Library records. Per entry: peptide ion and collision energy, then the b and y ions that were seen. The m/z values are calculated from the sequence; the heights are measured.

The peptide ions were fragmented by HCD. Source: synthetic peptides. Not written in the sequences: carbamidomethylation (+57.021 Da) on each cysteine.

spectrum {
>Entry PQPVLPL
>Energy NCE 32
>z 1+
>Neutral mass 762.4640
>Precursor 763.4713
m/z	Relative intensity	label
226.119	100	b2
229.155	42	y2
323.171	11	b3
342.239	17	y3
422.240	56	b4
535.324	43	b5
538.360	25	y5
632.377	2	b6
}

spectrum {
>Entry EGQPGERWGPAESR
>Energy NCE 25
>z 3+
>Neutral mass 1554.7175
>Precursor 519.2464
m/z	Relative intensity	label
262.151	2	y2
280.145	4	y5^2+
315.130	4	b3
462.231	1	y4
479.746	3	y8^2+
544.268	2	y9^2+
559.283	5	y5
572.778	11	y10^2+
616.305	2	y6
621.305	100	y11^2+
685.334	1	y12^2+
713.845	2	y13^2+
}

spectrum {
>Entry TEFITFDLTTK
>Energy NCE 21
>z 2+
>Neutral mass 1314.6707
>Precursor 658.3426
m/z	Relative intensity	label
147.113	2	y1
231.098	100	b2
248.160	3	y2
349.208	5	y3
378.166	61	b3
462.292	4	y4
491.250	23	b4
543.297	25	y9^2+
577.319	8	y5
592.298	9	b5
607.819	2	y10^2+
724.388	24	y6
739.366	1	b6
825.435	81	y7
854.393	1	b7
938.519	36	y8
1085.588	76	y9
}

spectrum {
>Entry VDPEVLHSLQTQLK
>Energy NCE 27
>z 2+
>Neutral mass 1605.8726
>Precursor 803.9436
m/z	Relative intensity	label
147.113	2	y1
215.103	1	b2
260.197	3	y2
441.198	5	b4
477.772	2	y8^2+
489.303	3	y4
534.314	1	y9^2+
540.266	6	b5
583.848	3	y10^2+
617.362	2	y5
653.350	5	b6
674.349	1	b12^2+
696.896	100	y12^2+
730.446	2	y6
754.409	6	y13^2+
790.409	3	b7
817.478	10	y7
877.441	1	b8
954.537	15	y8
1067.621	10	y9
1118.584	1	b10
1166.689	2	y10
1347.690	1	b12
1392.785	2	y12
}

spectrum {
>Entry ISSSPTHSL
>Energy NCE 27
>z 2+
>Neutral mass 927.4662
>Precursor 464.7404
m/z	Relative intensity	label
110.071	3	immonium H
132.102	3	y1
201.123	64	b2
219.134	3	y2
277.650	15	y5^2+
288.155	1	b3
321.166	2	y6^2+
355.677	18	b7^2+
356.193	18	y3
364.682	2	y7^2+
375.187	3	b4
399.193	2	b8^2+
408.198	2	y8^2+
457.241	4	y4
554.293	63	y5
641.325	22	y6
710.347	11	b7
728.357	90	y7
797.379	13	b8
815.389	100	y8
}